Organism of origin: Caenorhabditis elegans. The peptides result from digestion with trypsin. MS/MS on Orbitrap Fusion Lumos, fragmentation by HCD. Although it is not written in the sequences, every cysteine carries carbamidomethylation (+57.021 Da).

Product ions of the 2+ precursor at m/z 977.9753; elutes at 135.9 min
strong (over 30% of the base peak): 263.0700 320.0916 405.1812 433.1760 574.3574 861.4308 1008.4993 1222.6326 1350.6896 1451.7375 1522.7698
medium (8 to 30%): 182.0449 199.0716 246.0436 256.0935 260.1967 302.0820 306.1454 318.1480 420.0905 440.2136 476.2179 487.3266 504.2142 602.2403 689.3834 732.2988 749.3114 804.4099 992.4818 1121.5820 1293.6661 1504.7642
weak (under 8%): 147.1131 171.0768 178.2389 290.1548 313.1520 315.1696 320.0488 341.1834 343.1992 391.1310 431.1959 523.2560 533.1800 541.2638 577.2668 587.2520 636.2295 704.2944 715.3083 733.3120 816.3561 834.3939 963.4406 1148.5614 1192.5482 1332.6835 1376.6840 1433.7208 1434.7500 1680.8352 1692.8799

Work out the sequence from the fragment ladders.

Neutral precursor mass: 1953.936 Da, from m/z 977.9753 at charge 2+.

The y ions, taken from the C-terminus, build up from water plus a proton (19.018):
y1 147.1131: +128.0953 = K
y2 260.1967: +113.0836 = L/I
y4 487.3266: +227.1299 = possibly A + R, or L/I + N, or Q + V
y5 574.3574: +87.0308 = S
y6 689.3834: +115.0260 = D
y7 804.4099: +115.0265 = D
y8 861.4308: +57.0209 = G
y9 1008.4993: +147.0685 = F
y10 1121.5820: +113.0827 = L/I
y11 1222.6326: +101.0506 = T
y12 1293.6661: +71.0335 = A
y13 1350.6896: +57.0235 = G
y14 1451.7375: +101.0479 = T
y15 1522.7698: +71.0323 = A
y17 1692.8799: +170.1101 = possibly A + V, or G + L/I
The whole peptide (MH+) lies 262.06 above the last y ion, matching possibly D + M(+15.99), or M + M

b-ion series, N-terminus onward, starting at 1.007 (a proton):
b2 263.0700: +262.0627 = possibly D + M(+15.99), or M + M
b3 320.0916: +57.0216 = G
b4 433.1760: +113.0844 = L/I
b5 504.2142: +71.0382 = A
b 733.3120: +229.0978 = possibly Q + T

These steps get as far as [262.0627]GLATGATLFGDDS[227.1299]LK, leaving the gaps open. L stands for leucine or isoleucine, which have the same mass.

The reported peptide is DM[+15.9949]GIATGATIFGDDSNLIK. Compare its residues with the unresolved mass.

DM[+15.9949] weighs 262.062, for the gap of 262.0627.
NL weighs 227.127, for the gap of 227.1299.
The whole peptide comes to 1953.935 Da, against 1953.936 measured.

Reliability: confident
Peak labels:
b3: 320.0916
y9: 1008.4993
b2: 263.0700
a4: 405.1812
y15: 1522.7698
y13: 1350.6896
y8: 861.4308
y11: 1222.6326
y14: 1451.7375
y5: 574.3574
b4: 433.1760
y10: 1121.5820
y6: 689.3834
y12: 1293.6661
b3-18: 302.0820
b5: 504.2142
a5: 476.2179
internal-M[+15.9949]GI: 318.1480
b5-64: 440.2136
b3-64: 256.0935
y15-18: 1504.7642
y4: 487.3266
b2-64: 199.0716
y7: 804.4099
y2: 260.1967
b8-18: 715.3083
b9-18: 816.3561
internal-GIAT: 343.1992
b6-18: 587.2520
y14-18: 1433.7208
y13-18: 1332.6835
y1: 147.1131
b8: 733.3120
y17: 1692.8799
b6-64: 541.2638